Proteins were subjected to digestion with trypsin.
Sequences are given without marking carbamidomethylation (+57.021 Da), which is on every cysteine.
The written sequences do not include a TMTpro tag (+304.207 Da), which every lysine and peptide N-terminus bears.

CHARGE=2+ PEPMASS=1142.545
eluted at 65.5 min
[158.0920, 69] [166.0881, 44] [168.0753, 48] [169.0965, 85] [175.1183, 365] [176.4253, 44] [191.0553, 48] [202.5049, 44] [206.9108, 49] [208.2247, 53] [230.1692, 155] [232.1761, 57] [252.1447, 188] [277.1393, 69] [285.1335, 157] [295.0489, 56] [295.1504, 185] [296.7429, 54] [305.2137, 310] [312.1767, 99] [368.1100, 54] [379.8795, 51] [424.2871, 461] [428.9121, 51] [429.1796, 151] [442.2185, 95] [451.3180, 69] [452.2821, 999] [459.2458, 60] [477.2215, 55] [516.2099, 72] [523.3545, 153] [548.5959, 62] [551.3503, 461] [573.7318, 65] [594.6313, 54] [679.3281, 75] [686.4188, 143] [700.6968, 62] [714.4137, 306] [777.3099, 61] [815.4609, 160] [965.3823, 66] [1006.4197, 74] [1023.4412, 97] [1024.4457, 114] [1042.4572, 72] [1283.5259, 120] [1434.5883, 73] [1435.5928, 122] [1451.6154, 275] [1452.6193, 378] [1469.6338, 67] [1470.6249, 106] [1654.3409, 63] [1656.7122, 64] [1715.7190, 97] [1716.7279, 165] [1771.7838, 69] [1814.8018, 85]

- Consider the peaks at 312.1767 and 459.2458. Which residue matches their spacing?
  The two peaks differ by 147.0691; this matches phenylalanine (F), residue mass 147.0684.

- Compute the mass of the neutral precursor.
  The value is 2283.075 Da, the product of (m/z − 1.00728) and 2.

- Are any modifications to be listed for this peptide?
  Yes, record oxidation on M7.

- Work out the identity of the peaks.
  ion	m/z
y1-NH3	158.09
int. PA	169.10
y1	175.12
int. FH	285.13
y2-NH3	295.15
tag ion	305.21
y2	312.18
a1	424.29
y3-NH3	442.22
b1	452.28
y3	459.25
a2	523.35
b2	551.35
y5	679.33
a3	686.42
b3	714.41
b4	815.46
y10-H2O	1283.53
y12-H2O	1451.62
y12-H2O isotope	1452.62
y12	1469.63
y12 isotope	1470.62
y14-H2O	1715.72
y14-H2O isotope	1716.73
y15-H2O	1814.80

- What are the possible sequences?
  {"FVYTPAM[Oxidation]ESVCGYFHR": "high, 99%"}

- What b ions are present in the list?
  b1, b2, b3 and b4.